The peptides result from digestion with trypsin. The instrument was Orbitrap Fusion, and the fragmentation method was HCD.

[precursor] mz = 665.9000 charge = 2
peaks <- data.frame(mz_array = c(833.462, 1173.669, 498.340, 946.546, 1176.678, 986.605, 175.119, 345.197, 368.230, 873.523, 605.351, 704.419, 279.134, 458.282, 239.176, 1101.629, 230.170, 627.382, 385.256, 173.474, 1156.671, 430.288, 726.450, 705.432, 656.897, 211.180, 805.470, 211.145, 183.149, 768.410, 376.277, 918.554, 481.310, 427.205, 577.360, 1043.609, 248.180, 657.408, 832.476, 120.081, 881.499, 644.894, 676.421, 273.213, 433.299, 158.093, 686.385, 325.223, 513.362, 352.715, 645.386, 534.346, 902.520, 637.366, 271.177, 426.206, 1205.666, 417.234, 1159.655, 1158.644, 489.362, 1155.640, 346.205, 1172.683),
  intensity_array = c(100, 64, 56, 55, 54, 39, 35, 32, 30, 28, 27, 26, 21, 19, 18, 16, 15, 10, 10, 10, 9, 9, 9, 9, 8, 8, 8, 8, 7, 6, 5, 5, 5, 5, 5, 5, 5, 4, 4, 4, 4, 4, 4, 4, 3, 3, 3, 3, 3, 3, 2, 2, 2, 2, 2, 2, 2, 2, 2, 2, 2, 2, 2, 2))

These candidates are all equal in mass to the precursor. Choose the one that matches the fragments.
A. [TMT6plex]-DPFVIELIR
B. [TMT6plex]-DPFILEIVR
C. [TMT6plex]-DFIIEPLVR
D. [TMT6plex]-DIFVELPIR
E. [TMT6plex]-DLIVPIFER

Answer D: [TMT6plex]-DIFVELPIR. Number of matched b and y ions: 5 for A, 4 for B, 6 for C, 13 for D and 6 for E.

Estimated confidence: firm
Peak identities: 175.12: y1, 385.26: y3, 498.34: y4, 627.38: y5, 726.45: y6, 873.52: y7, 986.61: y8, 345.20: b1, 458.28: b2, 605.35: b3, 704.42: b4, 833.46: b5, 946.55: b6, 158.09: y1-NH3, 271.18: y2-NH3, 368.23: y3-NH3, 481.31: y4-NH3, 430.29: a2, 577.36: a3, 676.42: a4, 805.47: a5, 918.55: a6, 656.90: prec-H2O 2+, 183.15: internal LP-CO, 211.15: internal LP, 120.08: imm F, 230.17: intact tag